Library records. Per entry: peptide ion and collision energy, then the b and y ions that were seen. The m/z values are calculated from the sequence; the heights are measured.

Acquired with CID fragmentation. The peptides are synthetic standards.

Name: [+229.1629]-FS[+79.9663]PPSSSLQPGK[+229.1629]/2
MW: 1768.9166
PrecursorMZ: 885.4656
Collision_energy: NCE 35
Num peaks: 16
376.276 4 y1
377.239 5 b1
433.297 1 y2
530.350 30 y3
544.237 13 b2
613.851 3 y10++
641.290 3 b3
658.409 3 y4
697.350 4 y11++
771.493 2 y5
858.525 4 y6
945.557 2 y7
1032.589 3 y8
1129.641 3 y9
1226.694 100 y10
1240.581 13 b9

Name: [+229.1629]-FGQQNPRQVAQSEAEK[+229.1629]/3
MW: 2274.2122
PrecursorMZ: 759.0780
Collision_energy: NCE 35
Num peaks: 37
376.276 33 y1
377.239 17 b1
434.260 5 b2
505.318 15 y2
529.291 23 b7++
545.801 5 y8++
562.319 17 b3
576.355 44 y3
593.320 11 b8++
642.854 16 b9++
678.373 15 b10++
687.881 7 y10++
690.377 22 b4
705.398 14 y4
736.407 55 y11++
742.402 32 b11++
785.918 19 b12++
792.430 35 y5
793.428 15 y12++
804.420 54 b5
850.439 59 b13++
857.458 11 y13++
885.958 20 b14++
901.473 3 b6
920.489 13 y6
921.487 9 y14++
949.998 100 y15++
991.526 30 y7
1057.574 6 b7
1090.594 8 y8
1185.633 1 b8
1218.653 6 y9
1284.701 2 b9
1355.738 4 b10
1483.797 1 b11
1570.829 1 b12
1770.908 1 b14

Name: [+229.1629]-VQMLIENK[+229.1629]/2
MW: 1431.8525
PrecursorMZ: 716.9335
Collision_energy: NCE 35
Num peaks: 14
329.239 59 b1
376.276 41 y1
457.297 64 b2
490.319 91 y2
588.338 88 b3
619.361 86 y3
701.422 86 b4
732.445 79 y4
814.506 80 b5
845.529 67 y5
943.548 100 b6
976.570 52 y6
1057.591 18 b7
1104.628 98 y7

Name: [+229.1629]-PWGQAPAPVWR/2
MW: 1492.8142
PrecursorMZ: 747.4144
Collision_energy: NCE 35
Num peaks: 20
327.223 5 b1
361.198 8 y2
460.267 3 y3
491.267 2 y9++
513.302 27 b2
557.319 27 y4
570.324 20 b3
628.357 7 y5
698.382 75 b4
725.409 100 y6
769.419 84 b5
796.446 42 y7
866.472 8 b6
924.505 17 y8
937.509 72 b7
981.526 61 y9
1034.562 3 b8
1133.630 38 b9
1167.606 20 y10
1319.710 30 b10

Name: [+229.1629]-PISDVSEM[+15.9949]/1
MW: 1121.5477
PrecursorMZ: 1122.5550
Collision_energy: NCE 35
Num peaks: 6
440.307 15 b2
527.339 9 b3
642.366 100 b4
741.434 61 b5
828.466 30 b6
957.509 99 b7

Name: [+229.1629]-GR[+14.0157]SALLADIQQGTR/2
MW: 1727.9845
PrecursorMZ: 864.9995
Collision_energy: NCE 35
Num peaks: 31
287.192 1 b1
444.730 2 y8++
456.795 1 b7++
457.308 2 b2
461.247 2 y4
514.309 8 b8++
544.340 1 b3
570.851 1 b9++
589.305 2 y5
593.333 1 y11++
615.378 1 b4
634.880 4 b10++
698.909 4 b11++
702.389 97 y6
721.907 2 y13++
727.420 2 b12++
728.462 3 b5
777.944 7 b13++
817.416 7 y7
841.546 10 b6
888.453 2 y8
912.583 3 b7
1001.537 4 y9
1027.610 100 b8
1114.621 2 y10
1140.694 5 b9
1185.659 5 y11
1268.752 6 b10
1272.691 9 y12
1396.811 2 b11
1554.880 3 b13

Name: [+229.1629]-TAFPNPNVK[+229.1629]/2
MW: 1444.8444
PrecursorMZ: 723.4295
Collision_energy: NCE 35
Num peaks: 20
331.218 11 b1
343.724 1 y4++
376.276 17 y1
400.745 2 y5++
402.255 30 b2
449.271 1 y6++
475.344 6 y2
522.806 5 y7++
549.323 75 b3
589.387 2 y3
646.376 4 b4
686.440 40 y4
760.419 20 b5
800.483 5 y5
857.472 1 b6
897.536 100 y6
971.515 6 b7
1044.604 19 y7
1070.583 13 b8
1115.641 13 y8

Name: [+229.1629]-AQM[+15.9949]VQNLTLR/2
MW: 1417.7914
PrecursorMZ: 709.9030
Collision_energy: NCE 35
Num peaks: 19
288.203 21 y2
301.207 85 b1
372.722 5 y6++
389.251 26 y3
422.256 23 y7++
429.266 100 b2
502.335 26 y4
576.301 38 b3
616.378 44 y5
675.370 44 b4
744.436 59 y6
803.428 59 b5
843.505 69 y7
917.471 38 b6
990.540 23 y8
1030.555 49 b7
1118.599 56 y9
1131.603 33 b8
1244.687 46 b9

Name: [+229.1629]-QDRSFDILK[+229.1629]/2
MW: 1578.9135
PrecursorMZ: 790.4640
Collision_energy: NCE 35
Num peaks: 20
358.229 3 b1
359.239 2 y4++
376.276 29 y1
473.256 16 b2
489.360 15 y2
546.288 3 b7++
554.340 33 y7++
602.444 96 y3
611.853 6 y8++
629.357 6 b3
716.389 2 b4
717.471 6 y4
863.457 2 b5
864.539 6 y5
951.571 9 y6
978.484 100 b6
1091.568 6 b7
1107.672 15 y7
1204.652 12 b8
1222.699 5 y8

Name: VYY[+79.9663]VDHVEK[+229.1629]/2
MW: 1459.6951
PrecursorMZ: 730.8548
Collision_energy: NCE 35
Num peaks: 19
263.139 1 b2
371.226 4 y4++
376.276 23 y1
428.740 1 y5++
478.699 3 b7++
505.318 35 y2
506.169 31 b3
599.789 28 y7++
604.387 26 y3
605.237 9 b4
681.321 100 y8++
720.264 11 b5
741.446 20 y4
856.473 20 y5
857.323 25 b6
955.541 11 y6
956.391 21 b7
1085.434 11 b8
1198.571 3 y7

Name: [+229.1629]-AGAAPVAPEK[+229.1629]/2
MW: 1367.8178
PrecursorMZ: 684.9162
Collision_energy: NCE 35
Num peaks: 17
301.207 8 b1
358.229 10 b2
376.276 24 y1
429.266 43 b3
500.303 82 b4
505.318 3 y2
597.356 5 b5
602.371 68 y3
673.408 27 y4
696.424 17 b6
767.461 39 b7
772.477 6 y5
869.529 100 y6
940.567 21 y7
993.557 16 b9
1011.604 7 y8
1068.625 14 y9